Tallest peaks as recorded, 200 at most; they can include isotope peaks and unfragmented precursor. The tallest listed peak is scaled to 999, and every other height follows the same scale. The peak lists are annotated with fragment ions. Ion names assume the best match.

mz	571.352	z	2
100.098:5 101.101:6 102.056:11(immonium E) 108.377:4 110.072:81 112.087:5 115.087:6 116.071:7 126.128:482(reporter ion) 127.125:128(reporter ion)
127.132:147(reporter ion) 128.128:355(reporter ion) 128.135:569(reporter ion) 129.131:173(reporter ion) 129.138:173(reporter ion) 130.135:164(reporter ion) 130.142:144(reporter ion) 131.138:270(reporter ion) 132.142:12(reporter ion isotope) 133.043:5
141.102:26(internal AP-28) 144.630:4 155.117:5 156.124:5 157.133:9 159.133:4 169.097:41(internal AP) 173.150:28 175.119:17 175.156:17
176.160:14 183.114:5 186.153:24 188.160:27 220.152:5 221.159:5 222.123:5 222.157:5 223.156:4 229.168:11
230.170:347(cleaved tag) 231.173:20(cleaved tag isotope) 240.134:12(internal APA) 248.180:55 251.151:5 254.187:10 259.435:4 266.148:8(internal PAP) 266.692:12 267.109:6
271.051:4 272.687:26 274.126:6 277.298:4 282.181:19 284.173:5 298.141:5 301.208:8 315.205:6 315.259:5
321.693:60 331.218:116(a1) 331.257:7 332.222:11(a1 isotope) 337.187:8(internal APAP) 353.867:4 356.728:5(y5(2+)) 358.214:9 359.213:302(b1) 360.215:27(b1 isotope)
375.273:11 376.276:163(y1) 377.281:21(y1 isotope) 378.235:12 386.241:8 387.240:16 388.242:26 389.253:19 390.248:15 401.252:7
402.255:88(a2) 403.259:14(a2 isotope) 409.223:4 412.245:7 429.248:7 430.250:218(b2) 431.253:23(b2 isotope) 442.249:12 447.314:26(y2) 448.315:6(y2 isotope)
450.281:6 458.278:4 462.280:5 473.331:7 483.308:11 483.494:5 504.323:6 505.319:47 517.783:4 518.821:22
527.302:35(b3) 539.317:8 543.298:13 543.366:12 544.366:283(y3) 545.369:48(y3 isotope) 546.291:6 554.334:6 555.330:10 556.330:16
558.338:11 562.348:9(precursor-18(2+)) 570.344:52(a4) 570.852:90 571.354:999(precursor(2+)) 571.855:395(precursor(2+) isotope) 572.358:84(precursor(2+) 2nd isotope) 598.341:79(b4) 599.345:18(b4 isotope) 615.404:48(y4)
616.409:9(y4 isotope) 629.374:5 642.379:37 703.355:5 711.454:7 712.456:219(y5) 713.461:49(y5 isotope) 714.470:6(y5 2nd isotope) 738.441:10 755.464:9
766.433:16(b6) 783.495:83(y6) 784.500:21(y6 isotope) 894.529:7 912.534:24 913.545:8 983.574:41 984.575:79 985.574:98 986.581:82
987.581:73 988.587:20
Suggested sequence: [+229.1629]-EAPAPAK[+229.1629], probability 99%
Modifications: a TMT 6/10/11-plex tag on the N-terminus and a TMT 6/10/11-plex tag on K7
Molecular formula: C46[13C]8H90N10[15N]2O14
Calculated mass: 1140.6909 Da
Matched intensity: 81%
Protein: ECRG4 augurin (ECRG4, A0A8C0QIA5)
Species: Canis lupus
Residues whose order the peaks leave open: none

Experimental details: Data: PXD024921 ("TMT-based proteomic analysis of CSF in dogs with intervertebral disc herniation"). Source species: Canis lupus familiaris. Conditions of this sample: material: cerebrospinal fluid; multiplexed groups: intervertebral disc herniation and healthy control, with pooled internal standard. Protease: trypsin. The mass spectrometer was Q Exactive Plus.